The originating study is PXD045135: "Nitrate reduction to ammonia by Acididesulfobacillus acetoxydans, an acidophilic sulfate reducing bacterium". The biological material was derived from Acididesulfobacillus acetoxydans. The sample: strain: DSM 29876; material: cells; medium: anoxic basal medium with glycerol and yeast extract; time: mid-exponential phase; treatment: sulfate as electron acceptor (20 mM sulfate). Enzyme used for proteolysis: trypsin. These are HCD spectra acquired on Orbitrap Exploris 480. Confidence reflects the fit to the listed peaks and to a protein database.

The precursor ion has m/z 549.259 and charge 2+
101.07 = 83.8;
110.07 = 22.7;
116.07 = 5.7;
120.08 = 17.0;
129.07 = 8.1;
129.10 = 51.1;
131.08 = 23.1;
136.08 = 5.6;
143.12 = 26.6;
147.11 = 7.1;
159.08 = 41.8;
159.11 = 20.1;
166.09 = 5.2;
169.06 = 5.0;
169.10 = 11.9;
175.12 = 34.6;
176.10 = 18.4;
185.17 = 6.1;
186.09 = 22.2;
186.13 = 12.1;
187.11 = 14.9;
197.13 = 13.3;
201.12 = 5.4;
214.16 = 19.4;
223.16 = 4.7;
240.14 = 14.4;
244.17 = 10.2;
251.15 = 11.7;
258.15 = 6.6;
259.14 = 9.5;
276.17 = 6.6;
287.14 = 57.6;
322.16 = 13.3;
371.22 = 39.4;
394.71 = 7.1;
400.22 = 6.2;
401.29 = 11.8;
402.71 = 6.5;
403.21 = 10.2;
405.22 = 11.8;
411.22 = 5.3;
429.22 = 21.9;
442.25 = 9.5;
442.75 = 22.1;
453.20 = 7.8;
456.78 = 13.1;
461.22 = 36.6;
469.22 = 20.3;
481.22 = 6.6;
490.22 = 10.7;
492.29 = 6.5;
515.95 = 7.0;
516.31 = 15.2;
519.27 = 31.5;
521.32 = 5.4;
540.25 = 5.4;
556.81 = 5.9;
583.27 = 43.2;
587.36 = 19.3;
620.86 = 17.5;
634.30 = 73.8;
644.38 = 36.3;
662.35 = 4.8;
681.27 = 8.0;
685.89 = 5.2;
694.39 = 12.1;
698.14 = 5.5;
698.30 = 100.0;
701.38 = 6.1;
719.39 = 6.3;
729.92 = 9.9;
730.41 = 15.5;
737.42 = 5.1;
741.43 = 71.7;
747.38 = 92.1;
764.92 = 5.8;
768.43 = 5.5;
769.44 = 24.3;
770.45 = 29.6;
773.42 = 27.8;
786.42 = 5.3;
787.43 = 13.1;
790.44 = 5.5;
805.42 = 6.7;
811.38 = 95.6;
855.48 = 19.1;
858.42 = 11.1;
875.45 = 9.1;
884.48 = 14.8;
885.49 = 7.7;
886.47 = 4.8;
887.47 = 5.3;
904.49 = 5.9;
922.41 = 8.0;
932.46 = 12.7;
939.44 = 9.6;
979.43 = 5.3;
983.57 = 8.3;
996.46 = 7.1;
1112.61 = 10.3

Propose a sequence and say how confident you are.
TGQLDNFM(ox)R, probability 0.99

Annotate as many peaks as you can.
y5 = 698.30, y6 = 811.38, y6-CH4SO = 747.38, imm Q = 101.07, y5-CH4SO = 634.30, b3 = 287.14, y4 = 583.27, b2 = 159.08, y7-H2O 2+ = 461.22, y1 = 175.12, y4-CH4SO = 519.27, a2 = 131.08, y3 = 469.22, imm F = 120.08, y2 = 322.16, y8-CH4SO = 932.46, y3-CH4SO = 405.22, y8-NH3 2+ = 490.22, y7 = 939.44, a3 = 259.14, y5-NH3 = 681.27, y7-NH3 = 922.41, y8 = 996.46, b4 = 400.22, p-H2O 2+ = 540.25, y8-NH3 = 979.43